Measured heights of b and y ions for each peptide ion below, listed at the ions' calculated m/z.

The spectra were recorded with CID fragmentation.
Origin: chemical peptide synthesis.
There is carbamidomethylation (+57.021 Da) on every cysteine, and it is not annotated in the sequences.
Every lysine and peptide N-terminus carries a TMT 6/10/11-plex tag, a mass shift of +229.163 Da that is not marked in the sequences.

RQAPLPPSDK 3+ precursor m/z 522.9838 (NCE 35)
257.669 = 33 [b2 2+]
293.187 = 33 [b3 2+]
338.197 = 250 [y4 2+]
341.714 = 133 [b4 2+]
376.276 = 316 [y1]
386.271 = 999 [b1]
398.256 = 400 [b5 2+]
443.266 = 17 [y6 2+]
446.782 = 533 [b6 2+]
491.303 = 166 [y2]
495.308 = 133 [b7 2+]
514.330 = 50 [b2]
538.824 = 33 [b8 2+]
578.335 = 200 [y3]
585.367 = 50 [b3]
591.340 = 200 [y9 2+]
596.338 = 316 [b9 2+]
675.387 = 599 [y4]
682.420 = 17 [b4]
772.440 = 250 [y5]
795.504 = 466 [b5]

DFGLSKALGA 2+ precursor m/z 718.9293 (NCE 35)
345.197 = 180 [b1]
444.789 = 20 [y7 2+]
492.266 = 80 [b2]
549.287 = 60 [b3]
553.834 = 380 [b6 2+]
589.353 = 769 [b7 2+]
645.895 = 999 [b8 2+]
662.371 = 110 [b4]
674.405 = 410 [b9 2+]
688.456 = 70 [y5]
749.403 = 50 [b5]
775.488 = 120 [y6]
888.572 = 40 [y7]
945.593 = 130 [y8]
1092.661 = 190 [y9]

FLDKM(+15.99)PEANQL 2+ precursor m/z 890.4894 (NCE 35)
374.203 = 10 [y3]
377.239 = 100 [b1]
445.241 = 10 [y4]
490.323 = 100 [b2]
555.325 = 50 [b5 2+]
588.318 = 10 [y8 2+]
603.852 = 10 [b6 2+]
605.350 = 999 [b3]
645.832 = 10 [y9 2+]
668.373 = 210 [b7 2+]
671.336 = 330 [y6]
702.374 = 10 [y10 2+]
703.891 = 170 [b8 2+]
760.913 = 230 [b9 2+]
818.371 = 30 [y7]
824.942 = 410 [b10 2+]
962.608 = 170 [b4]
1109.643 = 230 [b5]
1175.629 = 420 [y8]
1290.656 = 60 [y9]
1335.738 = 30 [b7]
1403.740 = 40 [y10]
1406.775 = 40 [b8]
1520.818 = 20 [b9]

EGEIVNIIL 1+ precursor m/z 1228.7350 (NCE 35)
359.213 = 10 [b1]
416.234 = 10 [b2]
545.277 = 170 [b3]
658.361 = 200 [b4]
757.429 = 270 [b5]
870.529 = 20 [y8]
871.472 = 559 [b6]
984.556 = 999 [b7]
1097.640 = 859 [b8]

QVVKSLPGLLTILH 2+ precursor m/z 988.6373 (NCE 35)
358.229 = 26 [b1]
432.271 = 26 [y8 2+]
457.297 = 105 [b2]
483.293 = 53 [y4]
556.366 = 53 [b3]
596.377 = 26 [y5]
634.411 = 26 [b8 2+]
690.953 = 263 [b9 2+]
709.461 = 26 [y6]
710.958 = 53 [y11 2+]
747.495 = 368 [b10 2+]
760.492 = 105 [y12 2+]
766.482 = 26 [y7]
798.018 = 920 [b11 2+]
810.026 = 26 [y13 2+]
854.560 = 710 [b12 2+]
863.535 = 184 [y8]
911.103 = 920 [b13 2+]
913.624 = 999 [b4]
976.619 = 26 [y9]
1000.656 = 79 [b5]
1063.651 = 53 [y10]
1113.740 = 315 [b6]
1267.814 = 26 [b8]
1380.898 = 53 [b9]
1420.909 = 26 [y11]
1493.982 = 53 [b10]
1595.030 = 53 [b11]
1708.114 = 53 [b12]
1821.198 = 131 [b13]

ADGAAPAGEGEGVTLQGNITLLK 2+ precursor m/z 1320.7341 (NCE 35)
376.276 = 130 [y1]
416.234 = 589 [b2]
473.256 = 190 [b3]
489.360 = 280 [y2]
544.293 = 549 [b4]
602.444 = 210 [y3]
615.330 = 999 [b5]
703.492 = 350 [y4]
712.383 = 70 [b6]
743.464 = 20 [y12 2+]
783.420 = 250 [b7]
807.985 = 30 [y13 2+]
816.576 = 130 [y5]
836.496 = 20 [y14 2+]
840.441 = 120 [b8]
901.017 = 40 [y15 2+]
929.528 = 40 [y16 2+]
930.619 = 150 [y6]
969.484 = 709 [b9]
987.640 = 589 [y7]
1013.573 = 230 [y18 2+]
1026.505 = 100 [b10]
1049.091 = 70 [y19 2+]
1084.610 = 20 [y20 2+]
1115.699 = 500 [y8]
1155.548 = 719 [b11]
1170.634 = 90 [y22 2+]
1212.569 = 320 [b12]
1228.783 = 360 [y9]
1311.638 = 270 [b13]
1329.830 = 470 [y10]
1412.686 = 250 [b14]
1428.899 = 110 [y11]
1485.920 = 669 [y12]
1525.770 = 400 [b15]
1614.963 = 90 [y13]
1653.828 = 529 [b16]
1671.984 = 799 [y14]
1710.850 = 140 [b17]
1801.027 = 100 [y15]
1824.893 = 130 [b18]
1858.048 = 430 [y16]
1929.085 = 50 [y17]
1937.977 = 270 [b19]

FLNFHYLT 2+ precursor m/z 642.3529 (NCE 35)
396.213 = 10 [y3]
444.750 = 659 [b5 2+]
526.282 = 639 [b6 2+]
533.272 = 20 [y4]
582.824 = 999 [b7 2+]
604.366 = 20 [b3]
751.434 = 120 [b4]
888.493 = 100 [b5]

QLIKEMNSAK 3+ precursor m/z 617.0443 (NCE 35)
188.642 = 21 [y1 2+]
358.229 = 319 [b1]
376.276 = 446 [y1]
447.313 = 191 [y2]
471.313 = 531 [b2]
534.345 = 276 [y3]
535.852 = 957 [b5 2+]
584.397 = 319 [b3]
601.373 = 617 [b6 2+]
633.368 = 383 [y7 2+]
648.388 = 319 [y4]
658.394 = 468 [b7 2+]
689.910 = 553 [y8 2+]
701.910 = 191 [b8 2+]
737.429 = 234 [b9 2+]
746.452 = 999 [y9 2+]
779.428 = 361 [y5]
908.471 = 128 [y6]

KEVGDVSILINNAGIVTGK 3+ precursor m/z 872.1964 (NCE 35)
294.218 = 24 [b1 2+]
317.210 = 36 [y4 2+]
358.739 = 48 [b2 2+]
376.276 = 445 [y1]
402.263 = 24 [y6 2+]
433.297 = 217 [y2]
437.782 = 12 [y7 2+]
494.297 = 156 [b5 2+]
494.803 = 48 [y8 2+]
534.345 = 433 [y3]
543.832 = 84 [b6 2+]
551.825 = 60 [y9 2+]
587.428 = 144 [b1]
608.367 = 48 [y10 2+]
633.413 = 722 [y4]
643.890 = 120 [b8 2+]
664.909 = 84 [y11 2+]
700.432 = 999 [b9 2+]
716.471 = 120 [b2]
721.451 = 60 [y12 2+]
746.497 = 217 [y5]
756.974 = 578 [b10 2+]
764.967 = 96 [y13 2+]
803.519 = 457 [y6]
813.995 = 457 [b11 2+]
814.501 = 301 [y14 2+]
815.539 = 108 [b3]
900.525 = 60 [y16 2+]
906.535 = 650 [b13 2+]
935.046 = 253 [b14 2+]
987.588 = 84 [b5]
988.599 = 96 [y8]
991.588 = 927 [b15 2+]
1014.581 = 36 [y18 2+]
1041.122 = 205 [b16 2+]
1086.656 = 108 [b6]
1091.646 = 325 [b17 2+]
1102.642 = 217 [y9]
1173.688 = 60 [b7]
1215.726 = 193 [y10]
1286.772 = 120 [b8]
1328.810 = 72 [y11]
1399.856 = 72 [b9]
1512.940 = 60 [b10]
1626.983 = 12 [b11]
1627.994 = 24 [y14]

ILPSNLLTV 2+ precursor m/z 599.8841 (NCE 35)
219.134 = 333 [y2]
332.218 = 95 [y3]
456.338 = 190 [b2]
743.430 = 143 [y7]
754.466 = 95 [b5]
867.550 = 333 [b6]
980.634 = 999 [b7]